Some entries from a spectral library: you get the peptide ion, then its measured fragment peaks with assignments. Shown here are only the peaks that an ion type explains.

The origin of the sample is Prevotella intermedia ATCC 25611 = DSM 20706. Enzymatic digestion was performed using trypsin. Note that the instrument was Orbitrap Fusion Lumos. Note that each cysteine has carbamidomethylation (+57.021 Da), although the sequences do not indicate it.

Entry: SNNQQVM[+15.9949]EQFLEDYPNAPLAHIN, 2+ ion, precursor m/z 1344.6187
110.071 7 imm H
202.082 23 b2
223.155 8 internal HI-CO
243.109 12 internal NQ
251.151 13 internal HI
316.125 13 b3
371.167 14 internal NQQ
383.204 37 y3
419.240 16 internal PLAH
427.157 7 b4-NH3
444.185 20 b4
454.240 15 y4
504.211 11 internal QVM[+15.9949]E
532.324 23 internal PLAHI
555.217 20 b5-NH3
572.243 24 b5
647.355 12 y6-NH3
654.288 21 b6-NH3
664.378 81 y6
671.312 17 b6
735.413 17 y7
929.383 9 b8-H2O
929.486 14 y9-NH3
946.510 100 y9
1092.555 12 y10-NH3
1109.572 51 y10
1224.600 23 y11
1336.616 10 y12-NH3
1353.643 32 y12
1466.719 14 y13
1467.734 16 y13 isotope
1613.795 17 y14
ID confidence: very strong, 99%

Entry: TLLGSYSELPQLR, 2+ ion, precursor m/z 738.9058
136.076 10 imm Y
143.118 3 internal LG-CO
171.113 6 internal LG
175.119 8 y1
187.144 74 a2
197.128 10 b2-H2O
215.139 66 b2
223.108 3 internal SY-CO
226.119 3 internal PQ
240.135 3 internal LGS-H2O
251.103 2 internal SY
258.145 6 internal LGS
288.203 4 y2
310.213 2 b3-H2O
328.224 5 b3
385.245 3 b4
454.267 3 b5-H2O
496.289 9 y4-NH3
513.315 60 y4
537.783 2 y9-H2O++
617.331 3 b6-H2O
626.399 28 y5
755.441 21 y6
824.462 2 y7-H2O
842.474 58 y7
1005.536 36 y8
1092.568 31 y9
1131.578 7 y10-H2O
1149.590 100 y10
1244.665 4 y11-H2O
1262.674 43 y11
ID confidence: very strong, 99%